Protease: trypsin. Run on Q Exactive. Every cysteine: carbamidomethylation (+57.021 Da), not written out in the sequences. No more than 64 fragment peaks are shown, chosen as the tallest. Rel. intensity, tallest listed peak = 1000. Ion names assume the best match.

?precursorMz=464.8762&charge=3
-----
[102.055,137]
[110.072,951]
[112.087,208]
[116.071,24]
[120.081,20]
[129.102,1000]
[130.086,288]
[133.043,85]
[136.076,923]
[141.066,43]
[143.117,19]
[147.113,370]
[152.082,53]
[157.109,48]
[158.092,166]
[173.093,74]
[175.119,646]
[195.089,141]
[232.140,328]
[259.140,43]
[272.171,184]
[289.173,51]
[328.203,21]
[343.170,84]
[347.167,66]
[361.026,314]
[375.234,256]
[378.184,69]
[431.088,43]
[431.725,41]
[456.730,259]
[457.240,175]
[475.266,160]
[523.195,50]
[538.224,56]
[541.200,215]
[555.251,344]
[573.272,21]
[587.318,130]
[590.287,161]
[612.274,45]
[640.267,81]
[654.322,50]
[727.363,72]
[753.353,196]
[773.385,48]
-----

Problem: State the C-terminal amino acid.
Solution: Arginine [R].

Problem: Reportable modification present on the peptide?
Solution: No, none.

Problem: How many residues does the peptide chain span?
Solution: 13 residues long.

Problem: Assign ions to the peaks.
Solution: 110.072 imm. H, 112.087 imm. R-NH3, 136.076 imm. Y, 157.109 y1-H2O, 158.092 y1-NH3, 175.119 y1, 195.089 b2, 232.140 y2, 347.167 y3, 475.266 y4, 523.195 b6-H2O, 541.200 b6, 590.287 y5, 612.274 a7, 640.267 b7, 753.353 y6

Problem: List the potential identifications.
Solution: HGSDSGVYDKDGR
Match confidence: confident
Probably co-isolated: RGEPDVTR [z=2] - 343.170 b3, 375.234 y3, 555.251 b5, 587.318 y5, 654.322 b6